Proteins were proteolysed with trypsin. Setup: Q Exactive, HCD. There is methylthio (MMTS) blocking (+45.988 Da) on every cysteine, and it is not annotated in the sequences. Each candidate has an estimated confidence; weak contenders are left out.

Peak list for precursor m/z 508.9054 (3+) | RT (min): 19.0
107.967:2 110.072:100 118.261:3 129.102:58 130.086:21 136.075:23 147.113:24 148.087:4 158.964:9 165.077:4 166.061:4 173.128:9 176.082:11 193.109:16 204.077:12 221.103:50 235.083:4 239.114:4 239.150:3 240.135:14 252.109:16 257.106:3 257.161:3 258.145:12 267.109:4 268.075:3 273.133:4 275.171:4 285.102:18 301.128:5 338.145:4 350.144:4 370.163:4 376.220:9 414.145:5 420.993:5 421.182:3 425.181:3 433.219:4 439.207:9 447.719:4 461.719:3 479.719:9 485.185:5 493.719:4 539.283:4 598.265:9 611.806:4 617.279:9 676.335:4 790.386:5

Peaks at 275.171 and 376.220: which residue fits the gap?
gap=101.049; residue=threonine (T); residue mass=101.048

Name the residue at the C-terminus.
Lysine, symbol K.

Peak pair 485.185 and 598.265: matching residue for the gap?
The gap is 113.080, which matches leucine or isoleucine (L/I), residue mass 113.084.

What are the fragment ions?
147.11 y1 +K, 275.17 y2 +Q, 376.22 y3 +T, 539.28 y4 +Y, 676.34 y5 +H, 790.39 y6 +N, 285.10 b2 +M[Oxidation]H, 414.15 b3 +E, 485.19 b4 +A, 598.27 b5 +L, 493.72 b8^2 +HNH, 129.10 y1-18, 130.09 y1-17, 257.16 y2-18, 258.15 y2-17, 611.81 y10-18^2, 221.10 b2-64, 350.14 b3-64, 421.18 b4-64, 257.11 a2, 239.11 int(HE-28), 252.11 int(HN), 267.11 int(HE), 273.13 int(HY-28), 301.13 int(HY), 338.15 int(HEA), 110.07 H immonium, 136.08 Y immonium

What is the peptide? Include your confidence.
M[Oxidation]HEALHNHYTQK
Estimated confidence: almost certain

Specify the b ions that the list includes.
b2, b3, b4, b5 and b8.